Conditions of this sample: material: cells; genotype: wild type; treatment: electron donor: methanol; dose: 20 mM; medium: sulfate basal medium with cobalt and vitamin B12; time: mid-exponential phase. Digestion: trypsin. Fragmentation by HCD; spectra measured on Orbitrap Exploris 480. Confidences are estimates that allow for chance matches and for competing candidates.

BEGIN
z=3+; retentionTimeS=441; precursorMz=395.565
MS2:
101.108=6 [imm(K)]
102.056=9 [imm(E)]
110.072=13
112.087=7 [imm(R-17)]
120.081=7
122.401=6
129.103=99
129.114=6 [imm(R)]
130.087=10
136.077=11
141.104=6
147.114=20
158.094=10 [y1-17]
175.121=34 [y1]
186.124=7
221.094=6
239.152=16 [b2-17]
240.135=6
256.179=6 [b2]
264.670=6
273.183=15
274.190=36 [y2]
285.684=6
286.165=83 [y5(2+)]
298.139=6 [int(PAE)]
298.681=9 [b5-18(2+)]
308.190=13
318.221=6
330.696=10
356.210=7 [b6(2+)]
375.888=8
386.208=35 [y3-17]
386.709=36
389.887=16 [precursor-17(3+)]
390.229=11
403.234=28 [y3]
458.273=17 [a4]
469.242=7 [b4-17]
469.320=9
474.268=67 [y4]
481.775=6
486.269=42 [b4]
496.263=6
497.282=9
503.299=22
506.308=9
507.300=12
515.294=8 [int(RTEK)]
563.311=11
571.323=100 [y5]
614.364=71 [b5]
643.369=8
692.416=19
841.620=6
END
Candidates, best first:
1. VRTEKPAEVR (99%)
PTMs: none | Formula: C50H89N17O16 | Theoretical neutral mass: 1183.6673 Da | Share of listed intensity explained: 60%